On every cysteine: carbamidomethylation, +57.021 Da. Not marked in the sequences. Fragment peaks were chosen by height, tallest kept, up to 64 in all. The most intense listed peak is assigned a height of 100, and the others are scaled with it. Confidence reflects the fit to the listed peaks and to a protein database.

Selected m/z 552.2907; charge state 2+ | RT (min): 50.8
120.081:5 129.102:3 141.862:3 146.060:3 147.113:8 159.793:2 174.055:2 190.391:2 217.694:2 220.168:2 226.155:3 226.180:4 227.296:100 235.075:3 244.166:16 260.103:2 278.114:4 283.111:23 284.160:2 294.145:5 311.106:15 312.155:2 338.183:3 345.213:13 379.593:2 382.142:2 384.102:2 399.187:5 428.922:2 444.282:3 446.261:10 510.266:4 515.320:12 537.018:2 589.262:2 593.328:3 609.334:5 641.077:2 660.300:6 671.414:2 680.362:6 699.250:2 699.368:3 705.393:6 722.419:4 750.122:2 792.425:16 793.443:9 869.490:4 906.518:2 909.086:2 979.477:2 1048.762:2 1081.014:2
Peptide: DPYGGVAP[Oxidation]ALK
Conf.: 0.35
Neutral mass: 1102.567 Da
Annotated peaks: y1 = 147.11 | y4 = 444.28 | y5 = 515.32 | y7 = 671.41 | b6 = 589.26 | b7 = 660.30 | y1-H2O = 129.10

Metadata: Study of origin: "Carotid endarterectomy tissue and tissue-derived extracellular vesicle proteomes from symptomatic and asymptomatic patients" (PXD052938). Sampled organism(s): Homo sapiens. The digesting enzyme was trypsin. Mass spectrometer Orbitrap Exploris 480, fragmentation HCD.